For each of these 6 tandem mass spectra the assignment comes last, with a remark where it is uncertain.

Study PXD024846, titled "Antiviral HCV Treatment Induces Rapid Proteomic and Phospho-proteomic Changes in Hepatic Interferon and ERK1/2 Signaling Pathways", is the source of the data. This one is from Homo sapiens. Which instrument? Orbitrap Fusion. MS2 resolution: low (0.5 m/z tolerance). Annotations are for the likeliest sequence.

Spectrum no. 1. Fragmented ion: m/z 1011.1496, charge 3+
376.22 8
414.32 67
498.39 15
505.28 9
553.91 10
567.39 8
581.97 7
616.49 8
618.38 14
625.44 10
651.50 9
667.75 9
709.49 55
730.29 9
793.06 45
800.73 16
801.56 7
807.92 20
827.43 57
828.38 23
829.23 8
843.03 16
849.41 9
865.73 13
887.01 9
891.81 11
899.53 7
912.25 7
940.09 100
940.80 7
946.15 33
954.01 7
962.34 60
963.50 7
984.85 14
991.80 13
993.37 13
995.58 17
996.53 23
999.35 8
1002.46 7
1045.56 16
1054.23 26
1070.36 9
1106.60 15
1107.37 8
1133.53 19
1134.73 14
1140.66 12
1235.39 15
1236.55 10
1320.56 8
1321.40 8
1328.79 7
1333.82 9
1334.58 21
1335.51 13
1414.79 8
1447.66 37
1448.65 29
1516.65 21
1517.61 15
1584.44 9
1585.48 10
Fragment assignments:
m/z 414.32: y5^2+
m/z 827.43: y5
m/z 709.49: y11^2+
m/z 793.06: y12^2+
m/z 1447.66: b11
m/z 1448.65: b11 isotope
m/z 1054.23: b18-H3PO4^2+
m/z 828.38: y5 isotope
m/z 1334.58: b10
m/z 1516.65: b12-H3PO4
m/z 807.92: b12^2+
m/z 995.58: y7
m/z 843.03: b14-H3PO4^2+
m/z 498.39: y7^2+
m/z 1235.39: b9
m/z 1517.61: b12-H3PO4 isotope
m/z 1106.60: b8
m/z 618.38: b9^2+
m/z 1335.51: b10 isotope
m/z 993.37: b7
m/z 891.81: b14^2+
m/z 1236.55: b9 isotope
m/z 625.44: y9^2+
m/z 553.91: b8^2+
m/z 730.29: y4
m/z 849.41: y13^2+
m/z 505.28: y2
m/z 376.22: y1
m/z 1320.56: y10
m/z 1321.40: y10 isotope
m/z 581.97: y8^2+
m/z 1328.79: b22^2+
Top candidate: [TMT6plex]-YETPSDAIEVIS[Phospho]PASS[Phospho]PAPPQEK[TMT6plex] [90%] / [TMT6plex]-YETPSDAIEVIS[Phospho]PAS[Phospho]SPAPPQEK[TMT6plex] [5%]
The peaks do not settle the modification site.
Mods: a TMT 6/10/11-plex tag on the N-terminus, phosphorylation on S12, phosphorylation on S16 and a TMT 6/10/11-plex tag on K23
Calculated mass: 3030.4282 Da
Error: -0.4 ppm
Bond coverage: 14 of 22
Taxon: Homo sapiens

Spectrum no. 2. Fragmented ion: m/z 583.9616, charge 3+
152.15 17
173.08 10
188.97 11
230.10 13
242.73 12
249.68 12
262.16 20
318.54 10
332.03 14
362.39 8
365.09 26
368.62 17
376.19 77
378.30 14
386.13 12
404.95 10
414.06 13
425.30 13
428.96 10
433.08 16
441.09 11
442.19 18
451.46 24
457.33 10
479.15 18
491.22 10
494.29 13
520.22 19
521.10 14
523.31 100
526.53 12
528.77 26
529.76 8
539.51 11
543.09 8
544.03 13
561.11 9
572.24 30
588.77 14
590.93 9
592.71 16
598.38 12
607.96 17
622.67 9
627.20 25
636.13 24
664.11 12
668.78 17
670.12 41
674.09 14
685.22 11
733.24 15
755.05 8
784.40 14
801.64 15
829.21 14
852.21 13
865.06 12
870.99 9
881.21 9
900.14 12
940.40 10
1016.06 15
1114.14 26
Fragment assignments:
m/z 523.31: y2
m/z 376.19: y1
m/z 670.12: b4
m/z 572.24: b4-H3PO4
m/z 1114.14: b8
m/z 636.13: y3
m/z 262.16: y2^2+
m/z 598.38: y8^2+
m/z 685.22: b5-H3PO4
Top candidate: [TMT6plex]-SAS[Phospho]DLSEDLFK[TMT6plex] [70%] / [TMT6plex]-S[Phospho]ASDLSEDLFK[TMT6plex] [30%]
The peaks do not settle the modification site.
Taxon: Homo sapiens

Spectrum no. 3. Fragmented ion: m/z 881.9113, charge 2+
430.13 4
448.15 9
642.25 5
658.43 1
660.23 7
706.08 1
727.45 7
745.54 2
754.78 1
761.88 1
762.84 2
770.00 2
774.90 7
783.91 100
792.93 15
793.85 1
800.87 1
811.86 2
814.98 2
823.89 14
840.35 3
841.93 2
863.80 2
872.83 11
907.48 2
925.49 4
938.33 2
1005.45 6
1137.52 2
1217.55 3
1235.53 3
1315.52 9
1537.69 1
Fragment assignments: none
Top candidate: no peptide assigned

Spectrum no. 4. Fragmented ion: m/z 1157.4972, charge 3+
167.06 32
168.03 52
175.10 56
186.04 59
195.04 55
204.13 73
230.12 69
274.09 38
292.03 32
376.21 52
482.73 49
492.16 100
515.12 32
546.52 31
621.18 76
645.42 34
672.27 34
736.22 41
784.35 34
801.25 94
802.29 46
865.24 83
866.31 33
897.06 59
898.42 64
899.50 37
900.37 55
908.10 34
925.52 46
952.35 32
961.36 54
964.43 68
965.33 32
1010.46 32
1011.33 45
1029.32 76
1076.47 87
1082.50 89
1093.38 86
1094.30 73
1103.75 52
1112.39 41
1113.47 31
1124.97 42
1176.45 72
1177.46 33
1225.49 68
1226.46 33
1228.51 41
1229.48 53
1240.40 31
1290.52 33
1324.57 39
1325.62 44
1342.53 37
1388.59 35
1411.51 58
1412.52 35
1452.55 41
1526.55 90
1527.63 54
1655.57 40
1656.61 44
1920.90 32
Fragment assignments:
m/z 492.16: y4
m/z 1093.38: b7
m/z 865.24: b5
m/z 621.18: y5
m/z 1094.30: b7 isotope
m/z 964.43: b6
m/z 898.42: y7
m/z 1411.51: y12-H3PO4
m/z 175.10: y1
m/z 1011.33: y8
m/z 1124.97: p-H3PO4^3+
m/z 1228.51: y10
m/z 736.22: b4
m/z 1452.55: b10
m/z 274.09: y2
m/z 1342.53: y11
m/z 899.50: y7 isotope
m/z 1412.52: y12-H3PO4 isotope
m/z 784.35: y6
m/z 866.31: b5 isotope
m/z 965.33: b6 isotope
m/z 1240.40: b8
Top candidate: [TMT6plex]-M[Oxidation]TEEEVEM[Oxidation]LVAGHEDS[Phospho]NGC[Carbamidomethyl]INYEAFVR [99%]
Mods: a TMT 6/10/11-plex tag on the N-terminus, oxidation on M1, oxidation on M8, phosphorylation on S16 and carbamidomethylation on C19
Calculated mass: 3469.4716 Da
Error: -0.5 ppm
Bond coverage: 15 of 26
Taxon: Homo sapiens

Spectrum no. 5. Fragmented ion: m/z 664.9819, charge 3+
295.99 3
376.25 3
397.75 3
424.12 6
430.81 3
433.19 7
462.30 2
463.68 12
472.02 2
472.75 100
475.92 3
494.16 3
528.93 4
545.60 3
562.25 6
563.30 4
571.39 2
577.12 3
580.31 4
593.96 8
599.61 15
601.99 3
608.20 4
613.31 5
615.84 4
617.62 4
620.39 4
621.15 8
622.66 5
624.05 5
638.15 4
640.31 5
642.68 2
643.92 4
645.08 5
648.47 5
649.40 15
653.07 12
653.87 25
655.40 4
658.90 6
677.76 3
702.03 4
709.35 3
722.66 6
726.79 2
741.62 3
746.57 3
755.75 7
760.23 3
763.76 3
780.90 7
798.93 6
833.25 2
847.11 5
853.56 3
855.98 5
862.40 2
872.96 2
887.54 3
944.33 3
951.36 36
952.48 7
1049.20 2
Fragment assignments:
m/z 472.75: y7^2+
m/z 951.36: b7-H3PO4
m/z 649.40: y4
m/z 463.68: y7-H2O^2+
m/z 433.19: y2
m/z 952.48: b7-H3PO4 isotope
m/z 562.25: y3
m/z 640.31: b4
m/z 944.33: y7
m/z 376.25: y1
m/z 726.79: y11^2+
m/z 1049.20: b7
Top candidate: [TMT6plex]-GS[Phospho]SVES[Phospho]LPPTSEGK[TMT6plex] [50%] / [TMT6plex]-GSS[Phospho]VES[Phospho]LPPTSEGK[TMT6plex] [45%]
The peaks do not settle the modification site.
Taxon: Homo sapiens

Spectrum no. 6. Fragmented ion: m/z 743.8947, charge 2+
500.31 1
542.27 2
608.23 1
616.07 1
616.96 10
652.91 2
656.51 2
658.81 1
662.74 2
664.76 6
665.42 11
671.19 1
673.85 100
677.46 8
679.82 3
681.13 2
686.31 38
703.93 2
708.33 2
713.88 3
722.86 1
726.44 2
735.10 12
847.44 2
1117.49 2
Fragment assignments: none
Top candidate: no peptide assigned